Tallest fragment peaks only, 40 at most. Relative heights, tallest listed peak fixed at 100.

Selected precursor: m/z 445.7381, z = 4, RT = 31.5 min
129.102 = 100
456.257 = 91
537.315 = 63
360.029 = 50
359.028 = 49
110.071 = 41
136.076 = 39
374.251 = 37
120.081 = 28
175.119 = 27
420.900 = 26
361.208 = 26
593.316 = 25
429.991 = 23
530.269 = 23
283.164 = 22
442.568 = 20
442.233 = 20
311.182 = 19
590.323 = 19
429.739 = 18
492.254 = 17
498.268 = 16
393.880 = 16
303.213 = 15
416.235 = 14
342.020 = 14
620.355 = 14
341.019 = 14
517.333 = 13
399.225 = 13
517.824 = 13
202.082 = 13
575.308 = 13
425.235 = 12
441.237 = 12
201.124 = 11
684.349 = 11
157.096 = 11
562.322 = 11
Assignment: ARLDHKFDLM[+15.9949]YAKR [very high]
Modifications: oxidation on M10 | Chemical formula: C79H126N24O21S | Calculated mass: 1778.9250 Da | Mass error: -1.0 ppm | Explained intensity: 58% | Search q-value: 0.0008 | Measured neutral mass: 1778.923 Da | Residues whose order the peaks leave open: A1-D4, F7-D8
Fragment assignments:
110.071: imm. H
120.081: imm. F
136.076: imm. Y
175.119: y1
303.213: y2
361.208: b6^2
374.251: y3
399.225: y6^2
429.739: precursor-64^4
429.991: precursor-64^4 iso1
441.237: precursor-18^4
442.233: y10^3
442.568: y10^3 iso1
456.257: b4
492.254: b8^2
498.268: y8-64^2
530.269: y8^2
537.315: y4
575.308: b5-18
593.316: b5
620.355: y5-64
684.349: y5

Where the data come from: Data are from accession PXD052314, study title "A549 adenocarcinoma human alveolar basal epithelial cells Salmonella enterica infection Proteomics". Organisms in this study: Escherichia coli and Homo sapiens. Was there a digestion step? No, the peptides were measured without protease treatment. Measured on Orbitrap Exploris 480 (HCD).